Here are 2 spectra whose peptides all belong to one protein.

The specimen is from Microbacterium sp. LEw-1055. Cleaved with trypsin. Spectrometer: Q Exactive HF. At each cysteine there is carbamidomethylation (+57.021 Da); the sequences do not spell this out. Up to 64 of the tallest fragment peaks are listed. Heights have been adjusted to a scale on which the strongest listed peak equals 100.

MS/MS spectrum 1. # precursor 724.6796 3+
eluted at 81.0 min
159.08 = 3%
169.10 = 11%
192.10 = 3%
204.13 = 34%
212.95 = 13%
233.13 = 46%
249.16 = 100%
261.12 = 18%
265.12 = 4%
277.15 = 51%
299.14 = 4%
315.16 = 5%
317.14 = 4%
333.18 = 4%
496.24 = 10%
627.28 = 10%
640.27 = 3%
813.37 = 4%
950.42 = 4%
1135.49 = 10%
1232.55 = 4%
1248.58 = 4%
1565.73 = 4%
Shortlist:
  YLAPYTGSAIGQHWMYEGK | 99%
Fragment assignments: internal-TG = 159.08 | internal-AP = 169.10 | y2 = 204.13 | internal-PY-28 = 233.13 | a2 = 249.16 | internal-PY = 261.12 | internal-YT = 265.12 | b2 = 277.15 | y3-18 = 315.16 | internal-TGSA = 317.14 | y3 = 333.18 | y4 = 496.24 | y5 = 627.28 | y6 = 813.37 | y7 = 950.42 | y9 = 1135.49 | y10 = 1248.58

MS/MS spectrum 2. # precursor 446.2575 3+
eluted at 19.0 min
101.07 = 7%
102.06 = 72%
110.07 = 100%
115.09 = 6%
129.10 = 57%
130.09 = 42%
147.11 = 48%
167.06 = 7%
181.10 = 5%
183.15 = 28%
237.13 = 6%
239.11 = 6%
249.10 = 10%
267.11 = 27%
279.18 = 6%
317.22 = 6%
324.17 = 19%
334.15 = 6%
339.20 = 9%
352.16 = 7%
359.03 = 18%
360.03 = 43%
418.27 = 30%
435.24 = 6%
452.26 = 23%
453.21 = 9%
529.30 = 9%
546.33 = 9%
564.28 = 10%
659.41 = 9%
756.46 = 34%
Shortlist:
  KSVHEPLQTGIK | 99%
Fragment assignments: Imm-Q = 101.07 | Imm-E = 102.06 | Imm-H = 110.07 | y1-18 = 129.10 | y1-17 = 130.09 | y1 = 147.11 | internal-VH = 237.13 | internal-HE-28 = 239.11 | internal-HE-18 = 249.10 | internal-HE = 267.11 | y3 = 317.22 | internal-SVH = 324.17 | internal-PLQ = 339.20 | y4 = 418.27 | b4-17 = 435.24 | b4 = 452.26 | internal-SVHE = 453.21 | y5-17 = 529.30 | y5 = 546.33 | b5-17 = 564.28 | y6 = 659.41 | y7 = 756.46

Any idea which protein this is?
ATP synthase subunit alpha (atpA, A0A147ESU5, Microbacterium testaceum).

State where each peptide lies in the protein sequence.
KSVHEPLQTGIK (144-155), YLAPYTGSAIGQHWMYEGK (248-266).

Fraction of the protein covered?
The peptides include 31 of the 543 residues of the protein (6%).